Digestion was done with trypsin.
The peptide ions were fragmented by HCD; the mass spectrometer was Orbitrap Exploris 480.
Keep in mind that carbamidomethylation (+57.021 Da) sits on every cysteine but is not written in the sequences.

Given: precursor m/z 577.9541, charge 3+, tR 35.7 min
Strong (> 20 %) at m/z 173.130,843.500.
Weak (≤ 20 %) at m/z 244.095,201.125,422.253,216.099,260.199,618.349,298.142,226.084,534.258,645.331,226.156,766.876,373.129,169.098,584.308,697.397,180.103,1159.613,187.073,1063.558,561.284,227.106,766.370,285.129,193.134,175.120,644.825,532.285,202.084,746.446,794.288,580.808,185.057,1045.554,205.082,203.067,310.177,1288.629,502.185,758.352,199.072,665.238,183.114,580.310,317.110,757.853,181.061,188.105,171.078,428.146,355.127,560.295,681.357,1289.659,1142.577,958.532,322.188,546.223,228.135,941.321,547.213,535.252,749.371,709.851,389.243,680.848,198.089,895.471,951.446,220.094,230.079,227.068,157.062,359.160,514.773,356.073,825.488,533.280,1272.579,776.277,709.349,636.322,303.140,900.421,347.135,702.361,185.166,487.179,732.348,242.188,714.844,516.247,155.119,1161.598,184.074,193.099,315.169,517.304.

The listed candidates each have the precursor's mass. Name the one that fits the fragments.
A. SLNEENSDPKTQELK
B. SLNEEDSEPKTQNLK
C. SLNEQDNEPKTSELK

A, peptide SLNEENSDPKTQELK. Matched ions (b and y): 16 for A, 9 for B and 9 for C.

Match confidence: firm, 99%
Peak assignments: a2 at 173.130, b2-H2O at 183.114, internal NS-H2O at 184.074, internal SD-H2O at 185.057, b2 at 201.125, internal NS at 202.084, internal SD at 203.067, internal NE-CO at 216.099, internal NE-H2O at 226.084, internal PK at 226.156, internal LN at 228.135, y2-H2O at 242.188, internal NE at 244.095, y2 at 260.199, b3-NH3 at 298.142, b3 at 315.169, internal NSD at 317.110, internal TQE at 359.160, y3 at 389.243, y7(2+) at 422.253, internal NEEN at 487.179, y9-NH3(2+) at 514.773, y4 at 517.304, y10(2+) at 580.310, y10(2+) M+1 at 580.808, internal PKTQE at 584.308, y5 at 618.349, y11(2+) at 644.825, internal PKTQEL at 697.397, y12(2+) at 709.349, y12(2+) M+1 at 709.851, y6 at 746.446, y13-NH3(2+) at 757.853, y13-NH3(2+) M+1 at 758.352, y13(2+) at 766.370, y13(2+) M+1 at 766.876, y7-H2O at 825.488, y7 at 843.500, y8 at 958.532, y9 at 1045.554, y10-NH3 at 1142.577, y10 at 1159.613